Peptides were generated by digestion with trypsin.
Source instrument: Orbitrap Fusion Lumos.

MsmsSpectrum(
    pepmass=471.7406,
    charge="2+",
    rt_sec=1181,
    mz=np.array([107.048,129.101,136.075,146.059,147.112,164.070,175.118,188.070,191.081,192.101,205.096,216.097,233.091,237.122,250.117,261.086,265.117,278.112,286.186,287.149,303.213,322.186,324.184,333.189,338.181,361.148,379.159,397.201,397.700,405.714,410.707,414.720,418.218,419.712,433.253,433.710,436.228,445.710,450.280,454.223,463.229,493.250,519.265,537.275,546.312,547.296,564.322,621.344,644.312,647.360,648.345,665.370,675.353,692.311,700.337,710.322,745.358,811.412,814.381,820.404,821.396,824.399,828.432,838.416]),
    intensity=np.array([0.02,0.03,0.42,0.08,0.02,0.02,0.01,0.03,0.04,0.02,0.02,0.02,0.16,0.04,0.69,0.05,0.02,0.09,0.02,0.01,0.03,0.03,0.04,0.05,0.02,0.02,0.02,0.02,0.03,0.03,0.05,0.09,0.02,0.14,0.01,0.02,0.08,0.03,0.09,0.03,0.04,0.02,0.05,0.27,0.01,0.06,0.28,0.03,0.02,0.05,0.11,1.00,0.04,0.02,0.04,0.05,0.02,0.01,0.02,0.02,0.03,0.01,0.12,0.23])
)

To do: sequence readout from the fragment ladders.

Converting the precursor at m/z 471.7406 (2+) to neutral mass gives 941.467 Da.

y-ion ladder, read starting at the C-terminus, from H2O plus a proton (19.018):
y1 147.112: +128.094 = K
y2 303.213: +156.101 = R
y3 450.280: +147.067 = F
y4 564.322: +114.042 = N
y5 665.370: +101.048 = T
y6 828.432: +163.062 = Y
What is left from the last y ion to MH+: 114.04 = N

b ions read from the N-terminal end; the starting point is a proton (1.007):
b2 278.112: +277.105 = a gap that may be N + Y (this step gives no order)
b3 379.159: +101.047 = T

The matched peptide reads NYTNFRK and has a calculated mass of 941.472 Da.

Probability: 99%
Annotation: 129.101 y1-H2O, 136.075 immonium Y, 147.112 y1, 216.097 int(TN), 237.122 int(YT-CO), 250.117 a2, 261.086 b2-NH3, 265.117 int(YT), 278.112 b2, 286.186 y2-NH3, 303.213 y2, 324.184 y5-H2O^2, 333.189 y5^2, 361.148 b3-H2O, 379.159 b3, 405.714 y6-H2O^2, 414.720 y6^2, 418.218 int(NFR), 433.253 y3-NH3, 450.280 y3, 463.229 p-NH3^2, 519.265 int(TNFR), 546.312 y4-H2O, 547.296 y4-NH3, 564.322 y4, 647.360 y5-H2O, 648.345 y5-NH3, 665.370 y5, 811.412 y6-NH3, 828.432 y6